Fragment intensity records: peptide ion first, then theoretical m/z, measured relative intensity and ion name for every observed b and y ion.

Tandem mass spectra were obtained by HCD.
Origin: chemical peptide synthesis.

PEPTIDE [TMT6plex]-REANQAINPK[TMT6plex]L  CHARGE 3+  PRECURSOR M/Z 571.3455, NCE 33
132.102 1 y1
258.161 3 b2++
293.679 1 b3++
293.710 18 y3++
350.701 5 b4++
350.731 6 y4++
414.730 26 b5++
450.248 83 b6++
489.360 9 y2
506.790 73 b7++
515.314 3 b2
563.812 100 b8++
586.413 83 y3
612.338 2 b9++
700.456 46 y4
813.540 10 y5
828.453 2 b5
884.577 3 y6
899.490 10 b6
1012.574 5 b7
1126.617 6 b8

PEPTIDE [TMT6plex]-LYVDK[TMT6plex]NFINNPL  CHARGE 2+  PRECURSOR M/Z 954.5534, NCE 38
229.155 95 y2
343.198 8 y3
343.254 65 b1
506.318 37 b2
596.361 59 b6++
605.386 19 b3
669.895 100 b7++
720.413 59 b4
726.437 44 b8++
783.458 69 b9++
840.480 72 b10++
889.006 4 b11++
1077.671 4 b5
1188.694 5 y8
1191.714 11 b6
1303.721 2 y9
1338.782 11 b7
1402.789 1 y10
1451.866 4 b8
1565.909 5 b9
1679.952 2 b10

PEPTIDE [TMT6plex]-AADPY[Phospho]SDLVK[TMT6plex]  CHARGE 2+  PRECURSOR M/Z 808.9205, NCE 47
301.207 64 b1
372.244 35 b2
376.276 50 y1
475.344 15 y2
487.271 100 b3
584.324 2 b4
588.428 12 y3
703.455 2 y4
790.487 2 y5
1029.413 3 b7
1130.570 1 y7

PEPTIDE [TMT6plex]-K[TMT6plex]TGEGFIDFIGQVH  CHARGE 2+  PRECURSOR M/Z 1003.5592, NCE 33
156.077 87 y1
255.145 36 y2
383.204 4 y3
440.225 33 y4
553.309 8 y5
587.428 16 b1
596.361 10 b7++
653.874 100 b8++
688.476 5 b2
700.378 16 y6
727.408 75 b9++
745.497 2 b3
783.950 47 b10++
812.461 39 b11++
815.405 6 y7
874.540 12 b4
876.490 76 b12++
926.024 26 b13++
928.489 2 y8
931.561 4 b5
1078.630 10 b6
1132.579 2 y10
1191.714 10 b7
1306.741 41 b8
1419.690 1 y13
1453.809 15 b9
1566.893 9 b10
1623.915 4 b11
1751.973 5 b12
1851.042 3 b13

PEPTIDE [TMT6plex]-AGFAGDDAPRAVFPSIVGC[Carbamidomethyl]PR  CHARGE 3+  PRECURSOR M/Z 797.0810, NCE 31
120.081 1 immonium F
175.119 2 y1
272.172 3 y2
301.207 12 b1
358.229 2 b2
443.234 2 y8++
489.224 2 y4
505.297 3 b3
516.768 1 y9++
576.334 3 b4
588.292 1 y5
594.304 6 b10++
629.823 1 b11++
633.356 1 b5
679.357 2 b12++
679.872 1 y12++
728.398 6 y13++
748.383 28 b6
752.891 4 b13++
763.917 100 y14++
788.408 2 y7
821.430 44 y15++
844.933 3 b15++
863.410 42 b7
885.461 10 y8
901.475 6 b16++
907.454 2 y17++
934.447 8 b8
942.973 3 y18++
951.010 4 b17++
979.520 3 b18++
1016.507 1 y19++
1032.530 5 y9
1045.018 7 y20++
1059.536 5 b19++
1108.062 2 b20++
1131.598 2 y10
1202.635 4 y11

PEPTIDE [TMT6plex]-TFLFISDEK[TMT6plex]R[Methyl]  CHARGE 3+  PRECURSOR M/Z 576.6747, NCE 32
189.135 18 y1
273.700 51 y2++
331.218 8 b1
338.221 100 y3++
395.735 6 y4++
439.251 3 y5++
478.286 8 b2
495.793 3 y6++
546.393 2 y2
569.327 6 y7++
591.370 21 b3
625.869 8 y8++
675.435 2 y3
699.403 16 y9++
738.439 24 b4
770.445 17 b9++
851.523 6 b5
877.494 3 y5
938.555 2 b6
1053.582 20 b7
1182.624 8 b8